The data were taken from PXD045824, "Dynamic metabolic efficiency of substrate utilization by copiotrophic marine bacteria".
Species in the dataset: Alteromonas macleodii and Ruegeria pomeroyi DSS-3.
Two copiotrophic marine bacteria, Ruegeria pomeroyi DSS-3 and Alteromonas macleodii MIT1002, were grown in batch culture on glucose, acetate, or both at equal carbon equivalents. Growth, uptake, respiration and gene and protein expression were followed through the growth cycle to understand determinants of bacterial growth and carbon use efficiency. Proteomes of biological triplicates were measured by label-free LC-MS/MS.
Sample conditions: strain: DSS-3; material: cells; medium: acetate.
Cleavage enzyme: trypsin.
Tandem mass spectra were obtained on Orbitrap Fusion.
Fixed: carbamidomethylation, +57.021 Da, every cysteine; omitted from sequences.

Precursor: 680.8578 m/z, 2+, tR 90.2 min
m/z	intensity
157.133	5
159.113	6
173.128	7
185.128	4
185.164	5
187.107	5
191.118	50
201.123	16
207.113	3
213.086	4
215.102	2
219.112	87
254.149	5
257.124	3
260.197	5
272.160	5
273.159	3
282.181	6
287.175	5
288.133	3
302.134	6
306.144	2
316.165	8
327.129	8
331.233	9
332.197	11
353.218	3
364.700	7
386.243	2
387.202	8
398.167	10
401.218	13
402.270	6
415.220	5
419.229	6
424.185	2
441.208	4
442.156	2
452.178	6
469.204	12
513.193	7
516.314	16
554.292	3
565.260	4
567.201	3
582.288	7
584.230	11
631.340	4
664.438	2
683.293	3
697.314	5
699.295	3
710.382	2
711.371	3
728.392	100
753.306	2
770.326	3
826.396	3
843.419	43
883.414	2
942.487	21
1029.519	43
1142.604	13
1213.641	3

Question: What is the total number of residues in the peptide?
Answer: The peptide has 13 residues.

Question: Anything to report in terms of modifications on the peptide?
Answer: Modifications to report: none.

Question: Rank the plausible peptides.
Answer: FALSVDPDNAALK
Estimated confidence: confident

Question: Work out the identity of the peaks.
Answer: int. AL-CO at 157.133; int. SV-CO at 159.113; int. LS-CO at 173.128; int. AL at 185.128; int. SV at 187.107; a2 at 191.118; int. LS at 201.123; int. DP at 213.086; int. VD at 215.102; b2 at 219.112; int. ALS-H2O at 254.149; int. NAA at 257.124; y2 at 260.197; int. ALS at 272.160; int. SVD at 302.134; int. PDN at 327.129; y3 at 331.233; b3 at 332.197; y7^2 at 364.700; int. PDNA at 398.167; b4-H2O at 401.218; y4 at 402.270; int. LSVD at 415.220; b4 at 419.229; int. DPDN at 442.156; int. PDNAA at 469.204; y5 at 516.314; int. PDNAAL at 582.288; y6 at 631.340; y7-H2O at 710.382; y7-NH3 at 711.371; y7 at 728.392; y8-NH3 at 826.396; y8 at 843.419; y9 at 942.487; y10 at 1029.519; y11 at 1142.604; y12 at 1213.641